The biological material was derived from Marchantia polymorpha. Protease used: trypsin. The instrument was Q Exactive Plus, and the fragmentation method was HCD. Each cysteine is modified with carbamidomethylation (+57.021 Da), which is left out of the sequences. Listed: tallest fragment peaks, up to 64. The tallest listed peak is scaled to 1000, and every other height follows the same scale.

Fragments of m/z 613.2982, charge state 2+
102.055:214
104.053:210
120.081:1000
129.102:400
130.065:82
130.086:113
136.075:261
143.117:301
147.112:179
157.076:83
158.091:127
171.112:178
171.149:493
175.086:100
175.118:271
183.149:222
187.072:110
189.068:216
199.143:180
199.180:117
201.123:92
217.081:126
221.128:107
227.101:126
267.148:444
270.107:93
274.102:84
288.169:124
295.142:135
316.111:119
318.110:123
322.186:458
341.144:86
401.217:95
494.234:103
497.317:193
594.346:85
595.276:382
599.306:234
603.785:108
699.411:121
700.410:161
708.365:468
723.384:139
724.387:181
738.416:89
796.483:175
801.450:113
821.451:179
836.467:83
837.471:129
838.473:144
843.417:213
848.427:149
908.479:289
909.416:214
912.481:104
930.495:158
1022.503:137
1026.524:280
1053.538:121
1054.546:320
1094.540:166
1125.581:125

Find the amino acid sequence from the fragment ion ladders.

The 2+ precursor at m/z 613.2982 corresponds to a neutral mass of 1224.582 Da.

Reading the y ions from the C-terminus, with water plus a proton (19.018) as the start:
y1 175.118: +156.100 = R
y2 322.186: +147.068 = F
y4 494.234: +172.048 = a gap, perhaps D + G
y5 595.276: +101.042 = T
y6 708.365: +113.089 = L/I
y7 821.451: +113.086 = L/I
y8 908.479: +87.028 = S
y? 1094.540: +186.061 = a gap, perhaps W, or A + D, or E + G
Last y -> MH+ (whole peptide): 131.05 = M

b-ion series, N-terminus onward, starting at 1.007 (a proton):
b2 189.068: +188.061 = a gap, perhaps G + M, or S + T
b3 318.110: +129.042 = E

Joining the ladders at b 189.068 and y 1094.540: 57.01 = G

So far the sequence reads MGESLLT(172.048 Da)FR, with masses in place of the unread parts. I and L are not distinguished.

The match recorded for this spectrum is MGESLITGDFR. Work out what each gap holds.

172.048 Da is GD, whose residues add up to 172.048.
Peptide mass: 1224.581 Da (calculated).

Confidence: 99%
Assignments: {"imm E": 102.055, "imm M": 104.053, "imm F": 120.081, "y1-NH3": 158.091, "y1": 175.118, "b2": 189.068, "int. GES": 274.102, "b3": 318.110, "y2": 322.186, "y4": 494.234, "y5": 595.276, "y6": 708.365, "y7": 821.451, "y8": 908.479, "y10": 1094.540}